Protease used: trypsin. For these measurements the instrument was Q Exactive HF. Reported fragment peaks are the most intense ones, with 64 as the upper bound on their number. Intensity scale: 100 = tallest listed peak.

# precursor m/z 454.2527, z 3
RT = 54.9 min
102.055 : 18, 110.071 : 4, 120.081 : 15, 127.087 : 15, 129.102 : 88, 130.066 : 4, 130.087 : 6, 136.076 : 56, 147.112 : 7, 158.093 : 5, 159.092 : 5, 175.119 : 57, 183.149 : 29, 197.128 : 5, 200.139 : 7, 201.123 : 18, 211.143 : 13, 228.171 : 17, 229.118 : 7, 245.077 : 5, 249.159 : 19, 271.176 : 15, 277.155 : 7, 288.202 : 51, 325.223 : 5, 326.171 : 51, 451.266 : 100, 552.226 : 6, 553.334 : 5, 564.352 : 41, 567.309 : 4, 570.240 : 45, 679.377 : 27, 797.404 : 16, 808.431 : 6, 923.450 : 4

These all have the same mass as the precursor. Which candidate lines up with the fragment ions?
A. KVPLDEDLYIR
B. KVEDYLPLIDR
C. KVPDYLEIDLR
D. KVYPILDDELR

Answer: A
In terms of matched b and y ions, the counts are 10 for A, 2 for B, 4 for C and 3 for D.

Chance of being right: 99%
Peaks accounted for:
m/z 175.119: y(1)
m/z 288.202: y(2)
m/z 451.266: y(3)
m/z 564.352: y(4)
m/z 679.377: y(5)
m/z 923.450: y(7)
m/z 228.171: b(2)
m/z 325.223: b(3)
m/z 553.334: b(5)
m/z 797.404: b(7)
m/z 158.093: y(1)-NH3
m/z 271.176: y(2)-NH3
m/z 211.143: b(2)-NH3
m/z 197.128: internal VP
m/z 201.123: internal LD-CO
m/z 229.118: internal LD
m/z 245.077: internal DE
m/z 249.159: internal LY-CO
m/z 277.155: internal LY
m/z 326.171: internal PLD
m/z 570.240: internal PLDED
m/z 102.055: Imm-E
m/z 136.076: Imm-Y